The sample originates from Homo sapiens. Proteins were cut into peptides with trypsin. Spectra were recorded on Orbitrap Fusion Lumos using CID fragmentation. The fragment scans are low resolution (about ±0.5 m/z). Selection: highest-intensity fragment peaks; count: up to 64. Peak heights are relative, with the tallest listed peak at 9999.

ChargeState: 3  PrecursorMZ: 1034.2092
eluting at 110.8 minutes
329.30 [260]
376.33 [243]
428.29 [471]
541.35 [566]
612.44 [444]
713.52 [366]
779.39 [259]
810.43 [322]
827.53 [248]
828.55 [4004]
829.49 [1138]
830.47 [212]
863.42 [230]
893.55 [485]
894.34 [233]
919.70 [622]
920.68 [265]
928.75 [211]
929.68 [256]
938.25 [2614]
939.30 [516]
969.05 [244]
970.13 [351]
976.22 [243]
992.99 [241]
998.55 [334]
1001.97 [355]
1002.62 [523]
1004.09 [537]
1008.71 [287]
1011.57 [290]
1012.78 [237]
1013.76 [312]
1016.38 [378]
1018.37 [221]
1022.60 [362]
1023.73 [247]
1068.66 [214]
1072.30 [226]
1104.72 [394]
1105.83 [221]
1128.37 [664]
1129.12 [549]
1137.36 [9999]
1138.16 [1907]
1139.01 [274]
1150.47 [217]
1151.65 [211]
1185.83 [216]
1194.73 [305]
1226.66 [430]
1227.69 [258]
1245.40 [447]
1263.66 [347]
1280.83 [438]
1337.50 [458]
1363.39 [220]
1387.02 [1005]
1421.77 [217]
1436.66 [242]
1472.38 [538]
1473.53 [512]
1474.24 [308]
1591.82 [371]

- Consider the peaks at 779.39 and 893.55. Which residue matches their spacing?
  That is a gap of 114.16, so it matches asparagine (N) (residue mass 114.04).

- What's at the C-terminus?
  K (lysine).

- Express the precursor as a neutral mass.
  3099.606 Da, the result of (m/z minus 1.00728) times 3.

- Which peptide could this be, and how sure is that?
  (tmt)-VVLATDPDADRLAAAELQENGC(cam)WK(tmt)
Conf.: confident
Also possible: n/a

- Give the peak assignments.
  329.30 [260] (b1)
376.33 [243] (y1)
428.29 [471] (b2)
541.35 [566] (b3)
612.44 [444] (b4)
713.52 [366] (b5)
779.39 [259] (y4)
810.43 [322] (unknown)
827.53 [248] (unknown)
828.55 [4004] (b6)
829.49 [1138] (b6 iso1)
830.47 [212] (unknown)
863.42 [230] (unknown)
893.55 [485] (y5)
894.34 [233] (unknown)
919.70 [622] (b16++)
920.68 [265] (unknown)
928.75 [211] (unknown)
929.68 [256] (unknown)
938.25 [2614] (y14++)
939.30 [516] (unknown)
969.05 [244] (unknown)
970.13 [351] (unknown)
976.22 [243] (b17++)
992.99 [241] (unknown)
998.55 [334] (unknown)
1001.97 [355] (unknown)
1002.62 [523] (unknown)
1004.09 [537] (unknown)
1008.71 [287] (unknown)
1011.57 [290] (unknown)
1012.78 [237] (unknown)
1013.76 [312] (unknown)
1016.38 [378] (unknown)
1018.37 [221] (unknown)
1022.60 [362] (unknown)
1023.73 [247] (unknown)
1068.66 [214] (unknown)
1072.30 [226] (unknown)
1104.72 [394] (b19++)
1105.83 [221] (unknown)
1128.37 [664] (unknown)
1129.12 [549] (unknown)
1137.36 [9999] (y18++)
1138.16 [1907] (unknown)
1139.01 [274] (unknown)
1150.47 [217] (y7)
1151.65 [211] (unknown)
1185.83 [216] (unknown)
1194.73 [305] (y19++)
1226.66 [430] (b10)
1227.69 [258] (b10 iso1)
1245.40 [447] (unknown)
1263.66 [347] (y8)
1280.83 [438] (y21++)
1337.50 [458] (unknown)
1363.39 [220] (b23++)
1387.02 [1005] (y23++)
1421.77 [217] (unknown)
1436.66 [242] (unknown)
1472.38 [538] (unknown)
1473.53 [512] (unknown)
1474.24 [308] (unknown)
1591.82 [371] (unknown)

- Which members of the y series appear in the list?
  y1, y4, y5, y7, y8, y14, y18, y19, y21 and y23.

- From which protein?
  Glucose 1,6-bisphosphate synthase (PGM2L1, Q6PCE3), residues 327 to 350.

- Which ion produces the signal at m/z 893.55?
  Ion: y5. m/z: 893.55. Corresponds to the last 5 residues (NGCWK), charge 1+.